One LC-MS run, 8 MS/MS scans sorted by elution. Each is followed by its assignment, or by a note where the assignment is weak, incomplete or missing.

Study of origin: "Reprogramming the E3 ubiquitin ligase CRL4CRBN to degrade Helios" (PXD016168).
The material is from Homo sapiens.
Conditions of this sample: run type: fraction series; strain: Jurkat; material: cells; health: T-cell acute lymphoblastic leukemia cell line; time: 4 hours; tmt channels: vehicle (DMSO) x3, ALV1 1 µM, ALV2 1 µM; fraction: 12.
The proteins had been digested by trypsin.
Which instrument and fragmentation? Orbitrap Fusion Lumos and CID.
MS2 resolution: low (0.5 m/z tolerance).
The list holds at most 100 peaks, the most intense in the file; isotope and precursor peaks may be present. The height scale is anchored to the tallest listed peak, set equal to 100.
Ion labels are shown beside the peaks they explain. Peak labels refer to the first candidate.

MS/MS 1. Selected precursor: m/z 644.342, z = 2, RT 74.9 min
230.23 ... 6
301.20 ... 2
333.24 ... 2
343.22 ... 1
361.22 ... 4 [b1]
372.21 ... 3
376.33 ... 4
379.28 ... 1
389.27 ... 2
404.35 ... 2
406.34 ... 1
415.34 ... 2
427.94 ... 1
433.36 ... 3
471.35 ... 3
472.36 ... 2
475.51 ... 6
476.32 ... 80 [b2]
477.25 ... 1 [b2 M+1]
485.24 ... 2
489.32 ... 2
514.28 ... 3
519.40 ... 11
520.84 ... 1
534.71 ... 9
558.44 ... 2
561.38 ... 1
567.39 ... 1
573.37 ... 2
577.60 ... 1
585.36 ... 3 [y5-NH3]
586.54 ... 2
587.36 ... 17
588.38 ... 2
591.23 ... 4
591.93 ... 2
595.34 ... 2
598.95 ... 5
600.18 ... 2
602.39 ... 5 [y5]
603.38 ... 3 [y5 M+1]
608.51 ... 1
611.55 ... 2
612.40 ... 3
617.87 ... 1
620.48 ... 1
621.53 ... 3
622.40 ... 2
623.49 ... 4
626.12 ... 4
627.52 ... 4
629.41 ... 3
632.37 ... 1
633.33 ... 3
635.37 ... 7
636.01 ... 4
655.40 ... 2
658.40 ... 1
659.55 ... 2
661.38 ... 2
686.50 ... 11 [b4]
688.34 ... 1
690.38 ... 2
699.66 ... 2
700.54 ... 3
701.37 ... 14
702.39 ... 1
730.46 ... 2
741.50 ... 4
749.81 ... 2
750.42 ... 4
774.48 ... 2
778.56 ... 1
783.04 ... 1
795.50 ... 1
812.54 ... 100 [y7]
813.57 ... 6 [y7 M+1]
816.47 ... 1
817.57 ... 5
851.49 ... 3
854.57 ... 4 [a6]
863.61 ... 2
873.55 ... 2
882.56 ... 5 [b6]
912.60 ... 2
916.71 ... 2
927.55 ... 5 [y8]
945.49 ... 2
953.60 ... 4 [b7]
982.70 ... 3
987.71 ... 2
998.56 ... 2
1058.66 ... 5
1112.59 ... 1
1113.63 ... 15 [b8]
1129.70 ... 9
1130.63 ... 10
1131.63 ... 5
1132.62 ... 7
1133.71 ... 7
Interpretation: [TMT6plex]-MDPLPVAC[Carbamidomethyl]R
Confidence: secure

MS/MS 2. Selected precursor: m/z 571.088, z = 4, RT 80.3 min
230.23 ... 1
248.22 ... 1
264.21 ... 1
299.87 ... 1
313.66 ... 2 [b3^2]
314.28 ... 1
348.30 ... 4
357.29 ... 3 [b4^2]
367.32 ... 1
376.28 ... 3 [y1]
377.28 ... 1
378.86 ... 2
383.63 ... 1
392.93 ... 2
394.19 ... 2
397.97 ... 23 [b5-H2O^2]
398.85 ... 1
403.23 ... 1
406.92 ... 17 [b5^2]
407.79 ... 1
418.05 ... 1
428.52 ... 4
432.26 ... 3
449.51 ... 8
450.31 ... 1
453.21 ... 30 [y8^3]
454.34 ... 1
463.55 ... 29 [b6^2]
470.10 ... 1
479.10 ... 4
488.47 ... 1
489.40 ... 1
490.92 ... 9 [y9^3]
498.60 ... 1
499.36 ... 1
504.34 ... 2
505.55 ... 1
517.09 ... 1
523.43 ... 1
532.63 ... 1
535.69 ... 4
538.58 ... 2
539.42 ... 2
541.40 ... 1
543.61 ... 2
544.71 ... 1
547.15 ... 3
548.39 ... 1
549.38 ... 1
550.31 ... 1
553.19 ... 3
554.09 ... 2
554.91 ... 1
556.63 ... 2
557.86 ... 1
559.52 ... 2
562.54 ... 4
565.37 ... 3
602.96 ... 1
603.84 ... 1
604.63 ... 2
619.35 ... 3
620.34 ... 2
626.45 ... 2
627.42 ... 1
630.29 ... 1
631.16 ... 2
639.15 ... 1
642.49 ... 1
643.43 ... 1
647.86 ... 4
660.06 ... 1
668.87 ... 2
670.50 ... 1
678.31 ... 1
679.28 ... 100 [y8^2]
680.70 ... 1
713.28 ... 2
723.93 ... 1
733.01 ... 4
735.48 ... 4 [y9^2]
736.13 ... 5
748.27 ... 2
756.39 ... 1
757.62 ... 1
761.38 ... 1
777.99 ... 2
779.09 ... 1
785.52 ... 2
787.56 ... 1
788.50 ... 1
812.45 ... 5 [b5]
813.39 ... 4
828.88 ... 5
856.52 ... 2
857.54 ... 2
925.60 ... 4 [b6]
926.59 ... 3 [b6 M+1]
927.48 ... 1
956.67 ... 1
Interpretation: [TMT6plex]-HC[Carbamidomethyl]VSVIPDK[TMT6plex]PSLNK[TMT6plex]
Confidence: secure

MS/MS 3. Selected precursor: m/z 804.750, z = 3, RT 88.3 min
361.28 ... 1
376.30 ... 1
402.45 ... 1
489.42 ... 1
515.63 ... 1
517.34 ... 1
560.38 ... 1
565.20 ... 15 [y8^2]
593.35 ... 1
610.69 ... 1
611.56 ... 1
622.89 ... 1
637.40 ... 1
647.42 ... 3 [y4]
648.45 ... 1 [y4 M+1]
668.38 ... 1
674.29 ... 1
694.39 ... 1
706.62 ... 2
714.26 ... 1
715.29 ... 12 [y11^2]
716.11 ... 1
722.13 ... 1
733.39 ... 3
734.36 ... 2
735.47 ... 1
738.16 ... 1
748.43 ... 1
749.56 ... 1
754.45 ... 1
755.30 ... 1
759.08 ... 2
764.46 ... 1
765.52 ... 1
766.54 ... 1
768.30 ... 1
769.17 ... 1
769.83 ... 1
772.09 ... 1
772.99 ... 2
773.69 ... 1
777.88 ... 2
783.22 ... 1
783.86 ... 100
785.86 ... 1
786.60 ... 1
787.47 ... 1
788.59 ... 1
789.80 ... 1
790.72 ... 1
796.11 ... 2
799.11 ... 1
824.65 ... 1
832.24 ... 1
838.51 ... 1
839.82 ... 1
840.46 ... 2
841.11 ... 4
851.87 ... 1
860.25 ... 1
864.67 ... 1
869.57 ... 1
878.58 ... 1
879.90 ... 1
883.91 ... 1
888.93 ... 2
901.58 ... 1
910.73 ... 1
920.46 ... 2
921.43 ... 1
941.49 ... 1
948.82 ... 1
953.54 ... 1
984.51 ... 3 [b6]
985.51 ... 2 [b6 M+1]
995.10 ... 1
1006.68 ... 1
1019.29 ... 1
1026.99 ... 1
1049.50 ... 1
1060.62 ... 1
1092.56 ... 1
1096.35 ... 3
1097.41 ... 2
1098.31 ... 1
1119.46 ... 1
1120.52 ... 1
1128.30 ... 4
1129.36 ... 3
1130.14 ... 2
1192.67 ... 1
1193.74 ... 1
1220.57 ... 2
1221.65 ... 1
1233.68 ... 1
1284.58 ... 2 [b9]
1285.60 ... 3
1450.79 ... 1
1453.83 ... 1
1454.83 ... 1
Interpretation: [TMT6plex]-MM[Oxidation]ETMDQGDVIIRPSSK[TMT6plex]
Confidence: outside chance
Not ruled out: [TMT6plex]-M[Oxidation]METMDQGDVIIRPSSK[TMT6plex] (outside chance); [TMT6plex]-MMETM[Oxidation]DQGDVIIRPSSK[TMT6plex] (outside chance)

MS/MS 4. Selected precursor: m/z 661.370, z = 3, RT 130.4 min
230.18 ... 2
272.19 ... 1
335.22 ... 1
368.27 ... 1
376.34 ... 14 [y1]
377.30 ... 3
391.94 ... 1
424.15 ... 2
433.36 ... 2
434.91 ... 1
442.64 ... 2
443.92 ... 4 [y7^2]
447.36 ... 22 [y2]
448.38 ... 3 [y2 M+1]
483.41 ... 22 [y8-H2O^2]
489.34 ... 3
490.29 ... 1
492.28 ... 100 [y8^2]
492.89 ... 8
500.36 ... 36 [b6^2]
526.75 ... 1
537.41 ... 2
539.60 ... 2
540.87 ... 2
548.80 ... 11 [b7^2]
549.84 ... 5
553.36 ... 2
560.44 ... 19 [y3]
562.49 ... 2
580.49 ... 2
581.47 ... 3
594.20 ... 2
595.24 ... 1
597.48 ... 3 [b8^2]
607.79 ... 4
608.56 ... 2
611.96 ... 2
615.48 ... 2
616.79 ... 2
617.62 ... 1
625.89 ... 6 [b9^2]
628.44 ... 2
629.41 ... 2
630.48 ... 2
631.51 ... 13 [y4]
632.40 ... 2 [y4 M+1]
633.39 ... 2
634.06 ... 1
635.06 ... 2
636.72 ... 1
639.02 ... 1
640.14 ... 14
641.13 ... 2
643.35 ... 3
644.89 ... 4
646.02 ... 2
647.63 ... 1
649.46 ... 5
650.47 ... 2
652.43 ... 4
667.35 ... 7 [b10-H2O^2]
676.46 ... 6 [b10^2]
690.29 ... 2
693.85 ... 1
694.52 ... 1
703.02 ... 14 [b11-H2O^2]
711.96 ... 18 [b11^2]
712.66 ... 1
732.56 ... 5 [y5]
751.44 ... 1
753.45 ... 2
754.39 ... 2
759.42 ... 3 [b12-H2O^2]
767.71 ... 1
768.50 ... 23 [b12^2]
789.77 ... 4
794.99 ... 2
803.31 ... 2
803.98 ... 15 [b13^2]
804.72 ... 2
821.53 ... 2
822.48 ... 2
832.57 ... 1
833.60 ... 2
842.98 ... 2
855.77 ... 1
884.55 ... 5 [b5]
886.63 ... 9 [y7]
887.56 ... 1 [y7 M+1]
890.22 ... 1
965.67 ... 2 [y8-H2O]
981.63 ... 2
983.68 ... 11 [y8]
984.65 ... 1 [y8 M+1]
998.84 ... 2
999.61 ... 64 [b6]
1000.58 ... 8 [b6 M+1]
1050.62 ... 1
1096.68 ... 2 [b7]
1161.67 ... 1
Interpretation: [TMT6plex]-WHSLMDPPGTALAK[TMT6plex]
Confidence: secure

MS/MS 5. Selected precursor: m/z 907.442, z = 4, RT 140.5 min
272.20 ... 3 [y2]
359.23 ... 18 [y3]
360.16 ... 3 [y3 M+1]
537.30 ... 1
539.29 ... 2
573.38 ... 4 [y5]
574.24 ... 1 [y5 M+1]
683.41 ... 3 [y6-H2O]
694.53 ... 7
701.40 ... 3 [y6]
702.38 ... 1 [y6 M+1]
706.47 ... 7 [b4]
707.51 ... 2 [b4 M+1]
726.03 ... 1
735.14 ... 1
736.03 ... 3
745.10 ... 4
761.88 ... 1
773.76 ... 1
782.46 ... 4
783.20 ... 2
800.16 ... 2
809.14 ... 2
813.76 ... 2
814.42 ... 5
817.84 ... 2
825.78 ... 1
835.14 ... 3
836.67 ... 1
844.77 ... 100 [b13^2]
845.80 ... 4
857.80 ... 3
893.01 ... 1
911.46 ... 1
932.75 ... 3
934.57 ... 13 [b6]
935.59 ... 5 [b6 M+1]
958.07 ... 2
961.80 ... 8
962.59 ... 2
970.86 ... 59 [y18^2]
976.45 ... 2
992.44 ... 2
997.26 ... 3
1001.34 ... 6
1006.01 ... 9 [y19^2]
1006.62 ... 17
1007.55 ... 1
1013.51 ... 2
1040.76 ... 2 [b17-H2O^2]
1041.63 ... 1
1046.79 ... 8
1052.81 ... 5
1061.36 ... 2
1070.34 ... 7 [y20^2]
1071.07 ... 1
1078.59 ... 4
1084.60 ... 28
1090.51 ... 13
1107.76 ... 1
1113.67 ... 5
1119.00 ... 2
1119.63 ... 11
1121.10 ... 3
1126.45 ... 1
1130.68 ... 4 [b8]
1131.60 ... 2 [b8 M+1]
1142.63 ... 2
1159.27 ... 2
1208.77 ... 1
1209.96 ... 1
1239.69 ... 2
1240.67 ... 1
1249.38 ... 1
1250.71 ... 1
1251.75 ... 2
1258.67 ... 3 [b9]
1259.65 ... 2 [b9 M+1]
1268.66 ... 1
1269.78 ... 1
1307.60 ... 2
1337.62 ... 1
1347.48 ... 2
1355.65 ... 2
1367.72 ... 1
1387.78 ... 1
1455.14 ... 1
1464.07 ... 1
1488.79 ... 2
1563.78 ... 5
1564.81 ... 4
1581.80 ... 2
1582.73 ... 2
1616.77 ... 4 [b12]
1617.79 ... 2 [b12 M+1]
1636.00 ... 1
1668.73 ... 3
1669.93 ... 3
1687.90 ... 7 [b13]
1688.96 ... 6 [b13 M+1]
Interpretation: [TMT6plex]-EPSYPMPVQETQAPESPGENSEQALQTLSPR
Confidence: secure

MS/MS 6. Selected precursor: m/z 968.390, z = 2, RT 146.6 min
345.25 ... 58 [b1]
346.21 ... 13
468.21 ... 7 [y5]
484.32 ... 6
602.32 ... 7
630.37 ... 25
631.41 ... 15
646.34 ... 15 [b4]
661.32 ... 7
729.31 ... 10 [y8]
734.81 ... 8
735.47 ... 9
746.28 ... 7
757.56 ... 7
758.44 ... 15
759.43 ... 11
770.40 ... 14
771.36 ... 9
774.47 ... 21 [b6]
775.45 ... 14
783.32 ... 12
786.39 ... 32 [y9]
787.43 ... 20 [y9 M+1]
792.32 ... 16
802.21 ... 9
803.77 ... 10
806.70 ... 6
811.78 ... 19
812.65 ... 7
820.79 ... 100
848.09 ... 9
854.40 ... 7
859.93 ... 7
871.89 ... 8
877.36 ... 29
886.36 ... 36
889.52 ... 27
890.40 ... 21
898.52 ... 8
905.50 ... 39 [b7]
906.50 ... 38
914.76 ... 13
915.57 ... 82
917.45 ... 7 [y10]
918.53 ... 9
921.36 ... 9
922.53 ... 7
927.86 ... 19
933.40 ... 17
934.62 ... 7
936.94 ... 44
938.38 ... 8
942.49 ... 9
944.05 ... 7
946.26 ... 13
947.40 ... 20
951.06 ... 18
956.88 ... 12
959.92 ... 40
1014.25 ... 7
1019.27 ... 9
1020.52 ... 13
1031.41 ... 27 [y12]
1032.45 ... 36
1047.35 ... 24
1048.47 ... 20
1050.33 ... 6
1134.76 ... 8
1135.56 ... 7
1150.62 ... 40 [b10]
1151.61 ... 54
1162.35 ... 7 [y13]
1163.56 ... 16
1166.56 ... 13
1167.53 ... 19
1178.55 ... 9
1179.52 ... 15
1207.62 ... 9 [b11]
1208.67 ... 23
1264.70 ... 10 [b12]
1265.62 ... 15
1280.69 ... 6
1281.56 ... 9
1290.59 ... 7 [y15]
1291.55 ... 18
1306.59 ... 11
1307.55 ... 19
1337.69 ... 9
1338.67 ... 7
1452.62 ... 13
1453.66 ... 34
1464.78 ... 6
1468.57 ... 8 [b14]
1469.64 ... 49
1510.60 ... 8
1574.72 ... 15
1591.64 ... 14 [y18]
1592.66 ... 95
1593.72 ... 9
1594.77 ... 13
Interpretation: [TMT6plex]-DPGM[Oxidation]GAMGGMGGGM[Oxidation]GGGMF
Confidence: uncertain
Not ruled out: [TMT6plex]-DPGMGAM[Oxidation]GGMGGGM[Oxidation]GGGMF (outside chance); [TMT6plex]-DPGM[Oxidation]GAMGGMGGGMGGGM[Oxidation]F (outside chance)

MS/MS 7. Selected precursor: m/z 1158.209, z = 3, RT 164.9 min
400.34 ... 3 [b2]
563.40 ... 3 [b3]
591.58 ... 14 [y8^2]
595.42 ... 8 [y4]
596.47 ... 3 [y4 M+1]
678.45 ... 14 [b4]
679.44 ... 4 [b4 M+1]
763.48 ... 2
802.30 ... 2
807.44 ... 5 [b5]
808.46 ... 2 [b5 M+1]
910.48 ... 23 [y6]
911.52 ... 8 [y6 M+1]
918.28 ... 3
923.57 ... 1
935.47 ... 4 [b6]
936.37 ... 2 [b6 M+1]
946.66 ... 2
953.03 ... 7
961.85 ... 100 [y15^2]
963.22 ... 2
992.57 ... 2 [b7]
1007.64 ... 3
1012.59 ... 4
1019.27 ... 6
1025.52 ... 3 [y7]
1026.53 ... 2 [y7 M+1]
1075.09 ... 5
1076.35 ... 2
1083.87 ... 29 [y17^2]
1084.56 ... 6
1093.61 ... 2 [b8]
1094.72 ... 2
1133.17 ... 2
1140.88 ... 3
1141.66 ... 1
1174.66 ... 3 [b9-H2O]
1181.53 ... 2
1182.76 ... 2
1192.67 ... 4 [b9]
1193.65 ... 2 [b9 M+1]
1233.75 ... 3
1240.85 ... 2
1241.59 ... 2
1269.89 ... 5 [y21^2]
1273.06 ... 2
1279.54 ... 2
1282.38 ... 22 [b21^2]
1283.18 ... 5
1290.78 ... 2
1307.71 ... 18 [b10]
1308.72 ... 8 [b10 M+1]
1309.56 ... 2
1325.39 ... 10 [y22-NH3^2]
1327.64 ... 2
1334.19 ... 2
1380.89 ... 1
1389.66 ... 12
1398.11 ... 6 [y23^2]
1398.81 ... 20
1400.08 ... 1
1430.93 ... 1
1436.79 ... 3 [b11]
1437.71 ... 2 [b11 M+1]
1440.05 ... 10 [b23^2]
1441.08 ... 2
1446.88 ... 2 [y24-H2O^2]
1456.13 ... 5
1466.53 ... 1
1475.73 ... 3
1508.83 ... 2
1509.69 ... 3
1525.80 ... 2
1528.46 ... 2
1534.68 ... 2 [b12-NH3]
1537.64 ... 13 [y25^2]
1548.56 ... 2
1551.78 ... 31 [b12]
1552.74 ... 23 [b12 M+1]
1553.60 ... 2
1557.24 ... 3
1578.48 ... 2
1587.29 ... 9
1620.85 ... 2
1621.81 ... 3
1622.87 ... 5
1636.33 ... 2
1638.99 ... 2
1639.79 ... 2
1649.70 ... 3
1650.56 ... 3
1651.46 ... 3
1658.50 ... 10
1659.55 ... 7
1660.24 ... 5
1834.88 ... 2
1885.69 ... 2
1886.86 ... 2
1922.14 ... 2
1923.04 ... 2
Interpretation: [TMT6plex]-AVYDEQGTVDEDSPVLTQDRDWEAYWR
Confidence: secure

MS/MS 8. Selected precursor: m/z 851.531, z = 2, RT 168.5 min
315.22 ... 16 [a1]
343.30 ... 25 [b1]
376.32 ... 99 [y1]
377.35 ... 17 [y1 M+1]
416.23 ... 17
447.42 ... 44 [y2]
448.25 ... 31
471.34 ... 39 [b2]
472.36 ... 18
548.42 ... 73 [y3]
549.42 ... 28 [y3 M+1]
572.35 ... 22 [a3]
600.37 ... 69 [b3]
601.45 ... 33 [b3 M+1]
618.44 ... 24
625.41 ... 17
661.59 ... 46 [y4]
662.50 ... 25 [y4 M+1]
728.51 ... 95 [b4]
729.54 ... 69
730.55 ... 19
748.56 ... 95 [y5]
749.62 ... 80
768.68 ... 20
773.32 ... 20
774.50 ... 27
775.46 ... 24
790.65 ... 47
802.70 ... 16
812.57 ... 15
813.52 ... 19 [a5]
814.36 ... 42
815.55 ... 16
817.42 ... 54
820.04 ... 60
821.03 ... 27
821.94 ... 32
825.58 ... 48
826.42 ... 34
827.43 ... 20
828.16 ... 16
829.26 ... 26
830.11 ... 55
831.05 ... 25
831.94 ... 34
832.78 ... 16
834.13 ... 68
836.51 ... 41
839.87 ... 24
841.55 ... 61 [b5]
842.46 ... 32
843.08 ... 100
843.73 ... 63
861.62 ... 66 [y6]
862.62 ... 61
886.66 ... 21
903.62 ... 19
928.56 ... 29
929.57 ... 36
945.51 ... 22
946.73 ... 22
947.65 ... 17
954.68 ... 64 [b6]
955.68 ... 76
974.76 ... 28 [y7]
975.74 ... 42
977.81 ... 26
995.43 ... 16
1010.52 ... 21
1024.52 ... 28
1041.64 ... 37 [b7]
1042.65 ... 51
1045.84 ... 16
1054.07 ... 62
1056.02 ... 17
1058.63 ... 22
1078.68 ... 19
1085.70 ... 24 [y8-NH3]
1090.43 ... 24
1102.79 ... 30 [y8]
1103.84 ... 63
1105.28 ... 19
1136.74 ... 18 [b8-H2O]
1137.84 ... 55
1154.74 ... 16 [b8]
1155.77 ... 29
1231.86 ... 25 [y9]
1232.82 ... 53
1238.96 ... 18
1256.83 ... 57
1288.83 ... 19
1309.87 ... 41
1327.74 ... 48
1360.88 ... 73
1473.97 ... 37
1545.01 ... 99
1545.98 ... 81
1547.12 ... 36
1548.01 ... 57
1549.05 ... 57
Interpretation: [TMT6plex]-LQEQILSLTAK[TMT6plex]
Confidence: secure